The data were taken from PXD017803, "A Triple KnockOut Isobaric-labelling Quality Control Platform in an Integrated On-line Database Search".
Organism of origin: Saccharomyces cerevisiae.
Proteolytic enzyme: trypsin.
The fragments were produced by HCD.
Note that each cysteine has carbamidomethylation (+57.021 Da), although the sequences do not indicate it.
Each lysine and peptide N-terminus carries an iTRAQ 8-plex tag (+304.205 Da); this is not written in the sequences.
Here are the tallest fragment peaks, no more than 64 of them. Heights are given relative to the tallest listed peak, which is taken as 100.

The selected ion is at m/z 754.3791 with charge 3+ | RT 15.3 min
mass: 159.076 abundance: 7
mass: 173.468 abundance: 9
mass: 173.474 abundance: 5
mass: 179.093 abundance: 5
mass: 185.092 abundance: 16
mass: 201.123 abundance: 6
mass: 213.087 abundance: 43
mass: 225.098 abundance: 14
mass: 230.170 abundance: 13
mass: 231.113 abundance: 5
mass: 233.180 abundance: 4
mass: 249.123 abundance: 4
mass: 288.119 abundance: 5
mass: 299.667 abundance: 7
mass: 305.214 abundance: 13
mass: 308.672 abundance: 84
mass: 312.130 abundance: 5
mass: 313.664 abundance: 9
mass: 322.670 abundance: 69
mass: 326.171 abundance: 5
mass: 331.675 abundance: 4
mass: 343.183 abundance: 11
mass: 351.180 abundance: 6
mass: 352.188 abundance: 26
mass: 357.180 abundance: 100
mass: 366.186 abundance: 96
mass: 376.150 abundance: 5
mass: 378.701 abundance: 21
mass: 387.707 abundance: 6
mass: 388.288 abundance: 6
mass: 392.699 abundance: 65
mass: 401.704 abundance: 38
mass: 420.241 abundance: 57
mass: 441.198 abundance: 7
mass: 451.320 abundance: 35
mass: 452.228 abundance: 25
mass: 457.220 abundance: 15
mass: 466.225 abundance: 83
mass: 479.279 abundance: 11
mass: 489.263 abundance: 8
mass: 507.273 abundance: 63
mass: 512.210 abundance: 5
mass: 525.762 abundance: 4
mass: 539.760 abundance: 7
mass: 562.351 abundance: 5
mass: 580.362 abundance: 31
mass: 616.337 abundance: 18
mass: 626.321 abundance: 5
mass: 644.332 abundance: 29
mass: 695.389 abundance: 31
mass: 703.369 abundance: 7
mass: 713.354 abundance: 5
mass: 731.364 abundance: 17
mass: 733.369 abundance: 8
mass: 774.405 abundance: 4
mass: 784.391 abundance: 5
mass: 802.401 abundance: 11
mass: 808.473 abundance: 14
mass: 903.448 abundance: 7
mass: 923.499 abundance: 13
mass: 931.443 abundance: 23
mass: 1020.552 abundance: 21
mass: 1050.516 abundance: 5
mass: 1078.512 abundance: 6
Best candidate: DSHSAEFYPDIDEK - 0.99
PTMs: only the fixed ones | Theoretical neutral mass: 2260.1109 Da | Precursor mass error: +2.0 ppm | Matched intensity: 80% | Backbone bonds with an ion: 13 of 13 | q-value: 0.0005 | Protein match: CTP synthase 1 (URA7, P28274) | Protein positions: 423-436 | Organism: Saccharomyces cerevisiae | Residues the ladder does not order: none
Assigned peaks:
y1: 451.320
y2: 580.362
y3: 695.389
y4: 808.473
y5: 923.499
y6: 1020.552
b1: 420.241
b2: 507.273
b3: 644.332
b3++: 322.670
b4: 731.364
b4++: 366.186
b5: 802.401
b5++: 401.704
b6: 931.443
b6++: 466.225
b7: 1078.512
b7++: 539.760
y2-H2O: 562.351
b2-H2O: 489.263
b3-H2O: 626.321
b3-H2O++: 313.664
b4-H2O: 713.354
b4-H2O++: 357.180
b5-H2O: 784.391
b5-H2O++: 392.699
b6-H2O++: 457.220
a2: 479.279
a3: 616.337
a4: 703.369
a5: 774.405
a6: 903.448
a7: 1050.516
internal-SA: 159.076
internal-PD-CO: 185.092
internal-PD: 213.087
internal-SH: 225.098
internal-SAE: 288.119
internal-SHS: 312.130
internal-PDI: 326.171
internal-YPD: 376.150
internal-PDID: 441.198
cleaved tag: 305.214